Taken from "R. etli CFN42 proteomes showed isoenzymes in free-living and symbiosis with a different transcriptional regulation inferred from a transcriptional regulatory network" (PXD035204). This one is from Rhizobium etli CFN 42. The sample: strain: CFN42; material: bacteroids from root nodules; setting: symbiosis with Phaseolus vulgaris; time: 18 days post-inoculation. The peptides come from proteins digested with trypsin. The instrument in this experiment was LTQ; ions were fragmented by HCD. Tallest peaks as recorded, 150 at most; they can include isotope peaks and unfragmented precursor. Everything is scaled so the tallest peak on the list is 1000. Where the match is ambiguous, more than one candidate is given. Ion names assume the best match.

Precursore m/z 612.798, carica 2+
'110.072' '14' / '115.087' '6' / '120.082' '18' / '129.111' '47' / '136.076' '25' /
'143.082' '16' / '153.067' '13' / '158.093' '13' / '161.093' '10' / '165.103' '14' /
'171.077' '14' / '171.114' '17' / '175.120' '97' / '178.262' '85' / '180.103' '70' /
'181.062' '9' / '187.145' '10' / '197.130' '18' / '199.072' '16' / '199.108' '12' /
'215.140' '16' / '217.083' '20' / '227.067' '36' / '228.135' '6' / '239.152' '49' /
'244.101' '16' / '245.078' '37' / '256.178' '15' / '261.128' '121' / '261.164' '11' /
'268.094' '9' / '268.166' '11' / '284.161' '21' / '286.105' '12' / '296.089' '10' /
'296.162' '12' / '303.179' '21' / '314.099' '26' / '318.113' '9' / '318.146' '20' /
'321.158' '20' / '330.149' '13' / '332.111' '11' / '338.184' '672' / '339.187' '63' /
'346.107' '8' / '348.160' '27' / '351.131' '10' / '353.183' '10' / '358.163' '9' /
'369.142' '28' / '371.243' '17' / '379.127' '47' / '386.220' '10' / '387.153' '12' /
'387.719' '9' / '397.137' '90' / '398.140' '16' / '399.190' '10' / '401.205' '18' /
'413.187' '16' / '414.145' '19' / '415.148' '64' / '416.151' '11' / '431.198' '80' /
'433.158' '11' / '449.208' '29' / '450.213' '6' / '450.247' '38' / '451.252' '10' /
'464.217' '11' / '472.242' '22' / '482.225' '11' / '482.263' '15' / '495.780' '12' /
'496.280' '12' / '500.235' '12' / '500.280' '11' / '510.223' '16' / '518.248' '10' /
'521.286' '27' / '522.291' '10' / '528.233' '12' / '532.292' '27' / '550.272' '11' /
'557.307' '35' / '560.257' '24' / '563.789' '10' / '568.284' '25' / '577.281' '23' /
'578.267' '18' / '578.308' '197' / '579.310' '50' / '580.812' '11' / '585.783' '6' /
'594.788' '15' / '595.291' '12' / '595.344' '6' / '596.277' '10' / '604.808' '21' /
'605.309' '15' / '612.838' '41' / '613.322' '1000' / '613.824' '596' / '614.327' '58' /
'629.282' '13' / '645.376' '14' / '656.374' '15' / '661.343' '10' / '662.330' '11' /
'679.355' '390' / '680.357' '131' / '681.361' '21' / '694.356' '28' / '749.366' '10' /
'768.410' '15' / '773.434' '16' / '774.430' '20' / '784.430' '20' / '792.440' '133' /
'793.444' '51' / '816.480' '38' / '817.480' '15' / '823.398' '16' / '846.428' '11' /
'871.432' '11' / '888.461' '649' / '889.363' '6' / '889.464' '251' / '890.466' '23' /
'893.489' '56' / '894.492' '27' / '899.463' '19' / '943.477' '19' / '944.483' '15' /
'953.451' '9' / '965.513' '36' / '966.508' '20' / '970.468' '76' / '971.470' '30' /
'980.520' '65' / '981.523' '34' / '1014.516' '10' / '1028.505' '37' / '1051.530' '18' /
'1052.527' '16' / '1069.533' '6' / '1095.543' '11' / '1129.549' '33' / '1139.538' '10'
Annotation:
- y1 +R, 175.12
- y2 +Q, 303.18
- y3 +F, 450.25
- y4 +A, 521.29
- y5 +G, 578.31
- y6 +T, 679.36
- y7 +L, 792.44
- y8 +T, 893.49
- y9 +S, 980.52
- y10 +D, 1095.54
- b2 +ED, 245.08
- b3 +S, 332.11
- b4 +T, 433.16
- y1-NH3, 158.09
- y6-H2O, 661.34
- y6-NH3, 662.33
- y7-H2O, 774.43
- y7-H2O^2, 387.72
- b2-H2O, 227.07
- b3-H2O, 314.10
- b4-H2O, 415.15
- b5-H2O, 528.23
- b6-H2O, 629.28
- a2, 217.08
- imm(F), 120.08
- b4-H2O isotope, 416.15
- y3 isotope, 451.25
- y4 isotope, 522.29
- y5 isotope, 579.31
- y6 isotope, 680.36
- y6 2nd isotope, 681.36
- y7 isotope, 793.44
- y8 isotope, 894.49
- y9 isotope, 981.52
Sequence: EDSTLTGAFQR
P(correct): 99%
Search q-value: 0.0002
Species: Rhizobium etli
Precursor neutral mass: 1223.581 Da
Another precursor seems to contribute: VRFELQDYR/2 at m/z 613.32, with b2 256.18, y2 338.18, b4 532.29, b5 645.38, y5 694.36, b6 773.43, y6 823.40, b7 888.46, y7 970.47, b8 1051.53